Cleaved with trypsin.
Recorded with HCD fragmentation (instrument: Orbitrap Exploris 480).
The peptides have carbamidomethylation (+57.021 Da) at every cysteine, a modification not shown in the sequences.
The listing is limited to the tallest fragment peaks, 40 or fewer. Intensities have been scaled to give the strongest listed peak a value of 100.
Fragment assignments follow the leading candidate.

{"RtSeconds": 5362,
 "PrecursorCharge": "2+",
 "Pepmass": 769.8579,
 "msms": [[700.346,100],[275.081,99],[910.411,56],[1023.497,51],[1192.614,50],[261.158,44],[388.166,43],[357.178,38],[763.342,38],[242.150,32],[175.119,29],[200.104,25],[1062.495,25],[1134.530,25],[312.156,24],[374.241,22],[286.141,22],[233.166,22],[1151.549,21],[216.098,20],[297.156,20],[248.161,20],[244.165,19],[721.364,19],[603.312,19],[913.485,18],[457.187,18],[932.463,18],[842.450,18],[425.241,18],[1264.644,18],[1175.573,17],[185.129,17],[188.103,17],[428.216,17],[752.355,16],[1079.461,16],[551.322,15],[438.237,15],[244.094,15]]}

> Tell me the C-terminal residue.
Lysine, symbol K.

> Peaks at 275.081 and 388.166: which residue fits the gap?
They sit 113.085 apart, and that matches leucine or isoleucine (L/I) (residue mass 113.084).

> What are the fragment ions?
- y3 +GGK, 261.158
- y4 +L, 374.241
- y6 +ND, 603.312
- y7 +C, 763.342
- y8 +F, 910.411
- y9 +L, 1023.497
- y10 +Q, 1151.549
- y11 +L, 1264.644
- b2 +NC, 275.081
- b3 +L, 388.166
- y10-NH3, 1134.530
- internal DLG, 286.141

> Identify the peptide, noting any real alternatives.
NCLQLFCNDLGGK
Reliability: 99%

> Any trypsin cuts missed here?
Zero missed sites.

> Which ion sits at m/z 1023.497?
m/z 1023.497, ion y9, the last 9 residues (LFCNDLGGK), charge 1+.